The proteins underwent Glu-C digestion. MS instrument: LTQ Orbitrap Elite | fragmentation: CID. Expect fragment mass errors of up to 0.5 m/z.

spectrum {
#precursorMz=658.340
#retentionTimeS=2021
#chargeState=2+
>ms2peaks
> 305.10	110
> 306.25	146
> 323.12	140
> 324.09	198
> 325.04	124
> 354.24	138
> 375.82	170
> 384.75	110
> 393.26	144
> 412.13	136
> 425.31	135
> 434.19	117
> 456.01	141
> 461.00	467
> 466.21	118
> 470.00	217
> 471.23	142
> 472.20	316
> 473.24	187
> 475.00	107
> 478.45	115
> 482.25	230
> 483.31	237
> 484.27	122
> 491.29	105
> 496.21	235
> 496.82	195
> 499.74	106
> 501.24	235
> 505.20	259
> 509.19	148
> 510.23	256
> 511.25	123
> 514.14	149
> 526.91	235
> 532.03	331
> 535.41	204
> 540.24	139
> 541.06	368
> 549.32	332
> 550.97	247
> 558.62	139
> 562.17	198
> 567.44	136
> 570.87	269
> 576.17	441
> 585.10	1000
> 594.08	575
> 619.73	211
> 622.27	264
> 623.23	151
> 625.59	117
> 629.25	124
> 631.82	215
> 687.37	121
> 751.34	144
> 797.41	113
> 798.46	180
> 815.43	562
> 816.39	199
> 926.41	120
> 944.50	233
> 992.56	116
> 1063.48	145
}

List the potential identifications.
QSREQRVAAAAE 0.99

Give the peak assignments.
b(11)^2 585.10, y(11)^2 594.08, y(8) 815.43, b(10)^2 549.32, y(10)^2 550.97, b(4)-H2O 483.31, b(4) 501.24, y(9) 944.50, y(8) iso1 816.39, b(3)-H2O 354.24, b(5) 629.25, y(7) 687.37

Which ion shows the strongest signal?
The peak at m/z 585.10 is assigned to b(11)^2, which represents the first 11 residues (QSREQRVAAAA), charge 2+.

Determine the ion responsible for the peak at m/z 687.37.
At m/z 687.37 the ion is y(7), which denotes the last 7 residues (RVAAAAE), charge 1+.

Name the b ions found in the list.
b4, b5, b10 and b11.